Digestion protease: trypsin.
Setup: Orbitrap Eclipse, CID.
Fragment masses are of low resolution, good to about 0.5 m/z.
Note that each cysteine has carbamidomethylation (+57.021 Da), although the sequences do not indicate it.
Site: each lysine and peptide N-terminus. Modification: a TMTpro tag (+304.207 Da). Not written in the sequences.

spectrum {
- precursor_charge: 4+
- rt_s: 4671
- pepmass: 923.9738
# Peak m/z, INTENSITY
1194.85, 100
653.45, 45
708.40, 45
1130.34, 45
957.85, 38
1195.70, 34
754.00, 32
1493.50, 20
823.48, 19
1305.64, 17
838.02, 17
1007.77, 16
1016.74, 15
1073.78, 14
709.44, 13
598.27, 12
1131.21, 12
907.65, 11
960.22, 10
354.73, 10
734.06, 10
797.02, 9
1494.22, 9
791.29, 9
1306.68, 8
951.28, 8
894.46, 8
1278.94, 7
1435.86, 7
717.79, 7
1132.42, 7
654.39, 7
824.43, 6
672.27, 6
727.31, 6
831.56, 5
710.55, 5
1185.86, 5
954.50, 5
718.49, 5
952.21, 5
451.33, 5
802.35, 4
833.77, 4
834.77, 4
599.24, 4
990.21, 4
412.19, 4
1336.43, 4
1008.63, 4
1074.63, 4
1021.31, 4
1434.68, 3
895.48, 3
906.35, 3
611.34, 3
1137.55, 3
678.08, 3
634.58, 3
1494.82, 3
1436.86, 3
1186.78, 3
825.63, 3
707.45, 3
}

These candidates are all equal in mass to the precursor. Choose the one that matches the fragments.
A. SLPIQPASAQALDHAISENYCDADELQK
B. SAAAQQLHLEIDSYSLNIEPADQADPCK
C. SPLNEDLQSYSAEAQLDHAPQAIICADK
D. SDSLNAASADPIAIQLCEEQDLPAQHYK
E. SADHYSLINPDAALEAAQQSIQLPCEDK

Option B.

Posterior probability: 99%
Fragment assignments: y1 at 451.33 | y2 at 611.34 | y3 at 708.40 | y3++ at 354.73 | y4 at 823.48 | y4++ at 412.19 | y5 at 894.46 | y7 at 1137.55 | y9 at 1305.64 | y9++ at 653.45 | y10 at 1434.68 | y12++ at 831.56 | b11++ at 734.06 | b12++ at 791.29 | b15++ at 960.22 | b16++ at 1016.74 | b17++ at 1073.78 | b18++ at 1130.34 | b19++ at 1194.85 | b21++ at 1278.94 | b22++ at 1336.43 | b24++ at 1435.86 | b25++ at 1493.50 | b14-H2O++ at 907.65 | b15-H2O++ at 951.28 | b16-H2O++ at 1007.77 | y3 isotope at 709.44 | y4 isotope at 824.43 | y5 isotope at 895.48 | y9 isotope at 1306.68